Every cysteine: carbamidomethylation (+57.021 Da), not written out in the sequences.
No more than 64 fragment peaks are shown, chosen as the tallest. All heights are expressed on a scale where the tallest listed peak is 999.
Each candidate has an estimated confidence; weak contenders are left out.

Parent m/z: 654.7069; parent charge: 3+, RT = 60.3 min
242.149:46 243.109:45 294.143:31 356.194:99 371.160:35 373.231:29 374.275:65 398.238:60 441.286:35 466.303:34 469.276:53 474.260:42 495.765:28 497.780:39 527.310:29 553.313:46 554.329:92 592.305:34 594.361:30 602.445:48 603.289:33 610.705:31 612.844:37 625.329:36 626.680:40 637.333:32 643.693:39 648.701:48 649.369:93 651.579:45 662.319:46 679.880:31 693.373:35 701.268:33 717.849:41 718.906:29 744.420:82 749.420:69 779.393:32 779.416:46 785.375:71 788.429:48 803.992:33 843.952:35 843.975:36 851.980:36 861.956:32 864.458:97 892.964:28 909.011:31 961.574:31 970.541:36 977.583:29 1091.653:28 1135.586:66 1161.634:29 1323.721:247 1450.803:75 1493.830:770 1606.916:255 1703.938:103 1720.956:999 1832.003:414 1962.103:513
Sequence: LQNLGITDIHLGTPDKVK
Chance of being right: 99%
Alternatives: n/a
Elemental formula: C87H148N24O27
Monoisotopic mass: 1961.0946 Da
Bond coverage: 9 of 17
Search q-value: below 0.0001
Protein match: 3-deoxy-D-manno-octulosonate 8-phosphate phosphatase (KDO 8-P phosphatase) (SAMN05444388_11029, A0A1M5SK92)
Residues: 73-90
Taxon: Flavobacterium johnsoniae
Order not fixed by the main ion series: L1-Q2, T7-D8, H10-L11, G12-D15, K16-K18
Matched peaks: 374.275 -> y3 +KVK, 744.420 -> y7, 497.780 -> y9++ +HL, 554.329 -> y10++ +I, 1323.721 -> y12 +TD, 718.906 -> y13++ +I, 1493.830 -> y14 +G, 1606.916 -> y15 +L, 1720.956 -> y16 +N, 242.149 -> b2 +LQ, 356.194 -> b3 +N, 469.276 -> b4 +L, 1703.938 -> y16-NH3, 851.980 -> y16-H2O++, 1832.003 -> y17-NH3, 679.880 -> b13-H2O++, 648.701 -> precursor-H2O+++, 1962.103 -> precursor, 243.109 -> internal QN, 398.238 -> internal NLGI

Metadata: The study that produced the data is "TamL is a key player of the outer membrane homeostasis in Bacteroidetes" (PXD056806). Taxonomy: Flavobacterium johnsoniae. Sample conditions: medium: CYE medium. Protein cleavage by trypsin. Acquisition was done on timsTOF Pro.